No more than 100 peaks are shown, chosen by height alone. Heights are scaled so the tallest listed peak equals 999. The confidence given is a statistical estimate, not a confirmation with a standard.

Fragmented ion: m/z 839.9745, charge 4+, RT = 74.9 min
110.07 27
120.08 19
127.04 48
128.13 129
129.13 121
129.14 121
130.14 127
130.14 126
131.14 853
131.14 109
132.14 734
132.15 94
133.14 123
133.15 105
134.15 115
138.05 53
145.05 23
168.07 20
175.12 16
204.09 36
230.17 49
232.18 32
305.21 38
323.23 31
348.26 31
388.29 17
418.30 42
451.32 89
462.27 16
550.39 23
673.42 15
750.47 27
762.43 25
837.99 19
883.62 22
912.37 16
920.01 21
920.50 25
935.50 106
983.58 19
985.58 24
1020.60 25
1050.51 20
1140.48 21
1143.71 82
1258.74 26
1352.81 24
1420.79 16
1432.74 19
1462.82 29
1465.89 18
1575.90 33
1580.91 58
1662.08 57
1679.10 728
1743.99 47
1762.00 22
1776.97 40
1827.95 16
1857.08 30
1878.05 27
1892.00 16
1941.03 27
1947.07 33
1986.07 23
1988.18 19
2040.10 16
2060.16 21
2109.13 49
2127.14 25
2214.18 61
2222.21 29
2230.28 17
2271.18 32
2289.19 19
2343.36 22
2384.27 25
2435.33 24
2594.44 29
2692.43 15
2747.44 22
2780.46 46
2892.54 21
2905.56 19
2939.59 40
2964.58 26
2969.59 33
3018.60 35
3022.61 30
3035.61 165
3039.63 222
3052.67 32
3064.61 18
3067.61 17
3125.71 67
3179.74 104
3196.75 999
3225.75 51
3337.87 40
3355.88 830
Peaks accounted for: [(120.08, "imm(F)"), (128.13, "tag reporter"), (129.13, "tag reporter"), (129.14, "tag reporter"), (130.14, "tag reporter"), (130.14, "tag reporter"), (131.14, "tag reporter"), (131.14, "tag reporter"), (132.14, "tag reporter"), (132.15, "tag reporter"), (133.14, "tag reporter"), (133.15, "tag reporter"), (134.15, "tag reporter"), (305.21, "whole tag"), (418.30, "b1"), (451.32, "y1"), (762.43, "b5"), (883.62, "y2"), (920.01, "b12++"), (920.50, "b12++ isotope"), (1143.71, "y4"), (1258.74, "y5"), (1352.81, "b8"), (1465.89, "b9"), (1580.91, "b10"), (1776.97, "y9"), (1892.00, "y10"), (1986.07, "b13"), (2214.18, "b15"), (2939.59, "y18")]
Candidate peptides:
  (+304.21)-ISGAEGTK(+304.21)LDEEFLDMEK(+304.21)K(+304.21) (0.90)
Chemical formula: C124[13C]28H250N26[15N]8O46S; Monoisotopic mass: 3355.8691 Da; Error: -0.1 ppm; Explained intensity: 41%; Backbone bonds with an ion: 11 of 18; Protein: Endophilin-A3 (Sh3gl3, O35180)

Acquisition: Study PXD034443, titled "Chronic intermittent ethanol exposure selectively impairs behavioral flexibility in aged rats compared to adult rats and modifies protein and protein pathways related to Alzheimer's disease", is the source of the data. The analysed material came from Rattus norvegicus. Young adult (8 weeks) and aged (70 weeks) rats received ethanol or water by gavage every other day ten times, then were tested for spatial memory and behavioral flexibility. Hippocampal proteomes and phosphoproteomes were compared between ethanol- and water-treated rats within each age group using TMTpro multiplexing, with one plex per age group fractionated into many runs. Recorded for this sample: material: hippocampus; time: aged (70 weeks old at start); tmt mix: ethanol gavage and water gavage rats; fraction: 1. The proteins underwent trypsin digestion. The measurements were made on Q Exactive HF.